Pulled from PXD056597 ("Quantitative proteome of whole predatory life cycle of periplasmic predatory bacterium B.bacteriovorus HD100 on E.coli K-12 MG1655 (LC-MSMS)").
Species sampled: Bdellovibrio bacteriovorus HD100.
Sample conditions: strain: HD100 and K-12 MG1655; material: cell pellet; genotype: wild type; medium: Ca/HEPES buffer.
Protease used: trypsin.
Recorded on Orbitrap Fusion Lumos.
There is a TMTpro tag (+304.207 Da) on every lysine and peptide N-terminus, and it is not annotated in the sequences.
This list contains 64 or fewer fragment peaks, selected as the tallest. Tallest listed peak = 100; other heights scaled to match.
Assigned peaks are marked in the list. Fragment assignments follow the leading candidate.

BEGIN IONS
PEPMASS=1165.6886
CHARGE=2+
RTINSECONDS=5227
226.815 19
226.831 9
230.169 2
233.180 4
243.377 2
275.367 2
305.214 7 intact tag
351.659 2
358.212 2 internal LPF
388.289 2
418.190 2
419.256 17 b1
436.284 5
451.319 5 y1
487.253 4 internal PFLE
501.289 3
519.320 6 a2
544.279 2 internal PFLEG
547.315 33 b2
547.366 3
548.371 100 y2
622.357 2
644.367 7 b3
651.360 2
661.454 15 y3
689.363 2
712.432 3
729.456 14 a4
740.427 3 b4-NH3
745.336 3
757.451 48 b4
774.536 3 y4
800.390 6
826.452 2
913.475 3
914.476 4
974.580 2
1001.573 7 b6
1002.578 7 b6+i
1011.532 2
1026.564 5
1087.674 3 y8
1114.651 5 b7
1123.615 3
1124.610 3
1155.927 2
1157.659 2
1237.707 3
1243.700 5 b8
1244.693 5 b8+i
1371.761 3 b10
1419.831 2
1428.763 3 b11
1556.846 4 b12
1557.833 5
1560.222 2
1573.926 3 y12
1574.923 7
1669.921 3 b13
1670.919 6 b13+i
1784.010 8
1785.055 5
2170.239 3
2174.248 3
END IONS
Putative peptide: NQPLPFLEGAGQIIPK
Probability: 0.99
Alternative assignments: -
Mods: only the fixed ones | Elemental formula: C96[13C]14H178N22[15N]4O28 | Theoretical neutral mass: 2329.3655 Da | Backbone bonds with an ion: 13 of 15 | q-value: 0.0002 | Protein: Peptidyl-prolyl cis-trans isomerase (B9G79_16630, A0A1Z3NCB3) | Location: 25-40 | Neutral mass: 2329.363 Da | Order taken from the database: P5-F6, G9-A10